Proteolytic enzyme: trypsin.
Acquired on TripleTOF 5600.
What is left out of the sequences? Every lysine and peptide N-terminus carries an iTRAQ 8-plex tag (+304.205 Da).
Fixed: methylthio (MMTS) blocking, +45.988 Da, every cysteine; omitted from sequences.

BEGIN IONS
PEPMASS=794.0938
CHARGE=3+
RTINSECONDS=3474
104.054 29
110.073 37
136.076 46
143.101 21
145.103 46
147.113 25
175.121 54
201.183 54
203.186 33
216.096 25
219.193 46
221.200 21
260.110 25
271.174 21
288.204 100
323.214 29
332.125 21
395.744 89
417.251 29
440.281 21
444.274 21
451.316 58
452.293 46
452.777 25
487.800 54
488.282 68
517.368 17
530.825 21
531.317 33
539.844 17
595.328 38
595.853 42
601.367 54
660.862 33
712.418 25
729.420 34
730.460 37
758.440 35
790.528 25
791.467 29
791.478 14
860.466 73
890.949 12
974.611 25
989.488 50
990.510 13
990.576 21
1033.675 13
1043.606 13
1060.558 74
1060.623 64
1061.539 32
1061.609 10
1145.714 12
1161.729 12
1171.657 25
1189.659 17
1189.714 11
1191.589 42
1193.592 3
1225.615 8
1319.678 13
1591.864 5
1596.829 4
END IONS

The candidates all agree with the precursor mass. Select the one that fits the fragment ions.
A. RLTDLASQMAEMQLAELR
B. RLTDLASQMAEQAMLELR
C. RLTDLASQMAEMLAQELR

The answer is A, RLTDLASQMAEMQLAELR. Matched ions (b and y): 15 for A, 12 for B and 13 for C.

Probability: 99%
Assigned peaks: y1 at 175.121, y2 at 288.204, y3 at 417.251, y4 at 488.282, y5 at 601.367, y6 at 729.420, y7 at 860.466, y9 at 1060.558, y10 at 1191.589, b4^2+ at 395.744, b6 at 974.611, b6^2+ at 487.800, b7 at 1061.609, b7^2+ at 531.317, b9^2+ at 660.862, y2-NH3 at 271.174, b7-H2O at 1043.606, b8-H2O at 1171.657, int SQ at 216.096, imm(M) at 104.054